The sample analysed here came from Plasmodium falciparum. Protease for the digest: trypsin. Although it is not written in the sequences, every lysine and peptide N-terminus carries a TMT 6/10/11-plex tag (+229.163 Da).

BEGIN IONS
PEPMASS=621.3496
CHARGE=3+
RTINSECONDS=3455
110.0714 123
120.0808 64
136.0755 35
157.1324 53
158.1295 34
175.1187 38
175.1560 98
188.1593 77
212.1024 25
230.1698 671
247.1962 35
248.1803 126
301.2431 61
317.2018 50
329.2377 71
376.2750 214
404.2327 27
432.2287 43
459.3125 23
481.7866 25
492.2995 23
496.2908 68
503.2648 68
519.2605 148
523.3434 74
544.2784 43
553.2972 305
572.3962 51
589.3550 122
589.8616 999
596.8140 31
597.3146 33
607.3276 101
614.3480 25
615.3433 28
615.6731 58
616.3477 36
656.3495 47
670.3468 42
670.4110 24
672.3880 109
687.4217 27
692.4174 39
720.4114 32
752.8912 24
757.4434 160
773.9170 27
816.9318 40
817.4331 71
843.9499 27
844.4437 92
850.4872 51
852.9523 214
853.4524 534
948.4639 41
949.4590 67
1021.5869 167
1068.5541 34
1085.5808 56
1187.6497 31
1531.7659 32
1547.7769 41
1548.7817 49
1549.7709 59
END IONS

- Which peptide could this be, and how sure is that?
  SSDKNDSFFK
Probability correct: 0.99

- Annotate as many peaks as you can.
  120.0808 immonium F; 230.1698 cleaved tag; 317.2018 b1; 376.2750 y1; 404.2327 b2; 519.2605 b3; 523.3434 y2; 553.2972 b6^2+; 596.8140 b7^2+; 597.3146 b7^2+ isotope; 615.3433 precursor-18^3+; 615.6731 precursor-17^3+; 670.3468 b8^2+; 670.4110 y3; 672.3880 y7^2+; 757.4434 y4

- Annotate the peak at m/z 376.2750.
  Identity of m/z 376.2750: y1 - the last residue (K), charge 1+.

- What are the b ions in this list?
  b1, b2, b3, b6, b7 and b8.